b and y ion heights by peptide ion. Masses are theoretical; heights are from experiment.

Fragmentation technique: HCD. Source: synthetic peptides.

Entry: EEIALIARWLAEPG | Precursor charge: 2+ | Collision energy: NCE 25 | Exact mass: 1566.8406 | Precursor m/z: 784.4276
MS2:
173.092 : 10000 y2+
259.092 : 700 b2+
302.135 : 700 y3+
372.177 : 500 b3+
373.172 : 300 y4+
443.214 : 900 b4+
448.764 : 100 b8++
541.803 : 200 b9++
556.298 : 700 b5+
598.345 : 500 b10++
598.843 : 200 y11++
633.864 : 600 b11++
669.382 : 300 b6+
672.335 : 100 y6+
698.385 : 400 b12++
740.419 : 200 b7+
828.436 : 400 y7+
896.520 : 600 b8+
899.473 : 1200 y8+
1012.557 : 1000 y9+
1082.599 : 500 b9+
1125.641 : 600 y10+
1195.683 : 1600 b10+
1196.679 : 1200 y11+
1266.720 : 1600 b11+
1395.763 : 5400 b12+
$$$$

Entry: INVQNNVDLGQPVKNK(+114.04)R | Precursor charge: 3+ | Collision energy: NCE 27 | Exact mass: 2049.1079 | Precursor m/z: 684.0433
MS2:
175.119 : 200 y1+
228.134 : 6099 b2+
327.203 : 1400 b3+
417.257 : 200 y2+
428.262 : 700 y6++
455.261 : 400 b4+
520.802 : 500 y8++
531.300 : 400 y3+
569.304 : 500 b5+
577.344 : 1200 y9++
634.857 : 1700 y10++
659.395 : 400 y4+
684.391 : 10000 y11++
741.413 : 1300 y12++
798.434 : 4500 y13++
855.516 : 2500 y6+
862.464 : 3899 y14++
897.442 : 200 b8+
911.998 : 3799 y15++
969.019 : 900 y16++
1040.596 : 700 y8+
1153.680 : 400 y9+
1268.707 : 400 y10+
$$$$

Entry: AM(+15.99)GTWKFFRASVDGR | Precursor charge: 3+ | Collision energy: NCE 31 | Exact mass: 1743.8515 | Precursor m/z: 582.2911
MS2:
175.119 : 750 y1+
219.080 : 1000 b2+
232.140 : 5752 y2+
276.101 : 250 b3+
347.167 : 250 y3+
454.241 : 500 y8++
527.775 : 1750 y9++
571.284 : 500 b9++
591.823 : 2250 y10++
604.305 : 500 y6+
684.862 : 3000 y11++
735.386 : 1500 y12++
757.366 : 1250 b13++
763.897 : 10000 y13++
$$$$

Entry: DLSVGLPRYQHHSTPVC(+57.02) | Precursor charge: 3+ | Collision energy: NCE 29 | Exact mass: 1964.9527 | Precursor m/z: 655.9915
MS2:
179.048 : 7998 y1+
229.118 : 4199 b2+
278.117 : 300 y2+
316.150 : 2000 b3+
375.170 : 3201 y3+
472.240 : 200 b5+
476.217 : 600 y4+
563.249 : 200 y5+
691.325 : 1600 y11++
700.308 : 600 y6+
702.363 : 500 b12++
745.879 : 600 b13++
747.867 : 600 y12++
776.378 : 7500 y13++
796.402 : 900 b14++
825.912 : 2800 y14++
837.367 : 200 y7+
844.929 : 200 b15++
869.428 : 10000 y15++
894.463 : 2500 b16++
1266.659 : 300 b11+
$$$$

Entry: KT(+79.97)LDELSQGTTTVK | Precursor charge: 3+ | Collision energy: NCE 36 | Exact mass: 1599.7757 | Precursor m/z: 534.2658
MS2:
147.113 : 5498 y1+
212.104 : 400 b3++
246.181 : 2000 y2+
310.116 : 800 b2+
347.229 : 1899 y3+
448.277 : 2400 y4+
538.227 : 1500 b4+
549.324 : 1600 y5+
606.346 : 10000 y6+
667.270 : 5400 b5+
734.404 : 1801 y7+
821.436 : 3201 y8+
$$$$

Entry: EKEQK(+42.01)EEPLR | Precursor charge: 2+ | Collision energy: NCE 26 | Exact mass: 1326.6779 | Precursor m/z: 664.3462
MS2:
175.119 : 2200 y1+
258.145 : 1000 b2+
288.203 : 200 y2+
385.256 : 7500 y3+
387.187 : 2300 b3+
407.227 : 100 y6++
471.256 : 200 y7++
514.298 : 4199 y4+
515.246 : 500 b4+
535.777 : 300 y8++
599.825 : 4399 y9++
643.341 : 5898 y5+
685.352 : 900 b5+
813.446 : 4900 y6+
941.505 : 5298 y7+
943.437 : 1700 b7+
1070.548 : 10000 y8+
1153.573 : 700 b9+
$$$$

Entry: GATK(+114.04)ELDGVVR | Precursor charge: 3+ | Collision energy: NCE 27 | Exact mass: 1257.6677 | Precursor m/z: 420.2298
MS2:
129.066 : 1600 b2+
175.119 : 1300 y1+
187.132 : 200 y3++
215.642 : 200 y4++
230.114 : 400 b3+
273.156 : 200 y5++
274.187 : 4099 y2+
329.698 : 200 y6++
373.256 : 1100 y3+
430.277 : 8599 y4+
472.251 : 300 b4+
515.288 : 1100 y8++
545.304 : 10000 y5+
565.812 : 2200 y9++
601.294 : 1400 b5+
658.388 : 2200 y6+
714.378 : 300 b6+
787.431 : 2400 y7+
886.427 : 200 b8+
$$$$

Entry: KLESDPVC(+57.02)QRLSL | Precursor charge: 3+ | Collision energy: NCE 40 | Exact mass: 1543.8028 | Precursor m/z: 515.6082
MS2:
132.102 : 1100 y1+
219.134 : 900 y2+
242.186 : 500 b2+
335.674 : 200 b6++
371.229 : 700 b3+
388.708 : 100 y6++
458.261 : 700 b4+
488.319 : 800 y4+
573.288 : 7998 b5+
607.303 : 200 b10++
616.378 : 2400 y5+
670.341 : 1500 b6+
769.409 : 700 b7+
776.408 : 10000 y6+
875.477 : 600 y7+
1057.498 : 100 b9+
$$$$

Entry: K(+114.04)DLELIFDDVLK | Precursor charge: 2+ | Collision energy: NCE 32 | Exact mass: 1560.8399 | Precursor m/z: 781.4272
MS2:
147.113 : 4099 y1+
260.197 : 5000 y2+
358.172 : 6401 b2+
359.265 : 1899 y3+
471.256 : 5000 b3+
474.292 : 3000 y4+
589.319 : 3201 y5+
600.299 : 3201 b4+
713.383 : 3701 b5+
736.388 : 9702 y6+
826.467 : 3701 b6+
849.472 : 10000 y7+
962.556 : 9502 y8+
1091.598 : 7500 y9+
1203.589 : 1801 b9+
1204.682 : 9302 y10+
1302.658 : 2000 b10+
1319.709 : 5298 y11+
$$$$

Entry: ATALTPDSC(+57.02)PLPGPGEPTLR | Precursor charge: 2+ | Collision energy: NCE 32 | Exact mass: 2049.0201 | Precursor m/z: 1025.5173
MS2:
173.092 : 400 b2+
175.119 : 300 y1+
244.129 : 700 b3+
357.213 : 1000 b4+
458.261 : 1600 b5+
486.303 : 2200 y4+
647.335 : 200 y12++
769.420 : 1000 y7+
796.891 : 2700 y15++
826.442 : 800 y8+
847.414 : 600 y16++
917.403 : 400 b9+
923.495 : 10000 y9+
1036.579 : 400 y10+
1127.540 : 300 b11+
1133.631 : 4900 y11+
1293.662 : 900 y12+
1380.694 : 1100 y13+
1495.721 : 300 y14+
1592.774 : 3999 y15+
1693.821 : 400 y16+
$$$$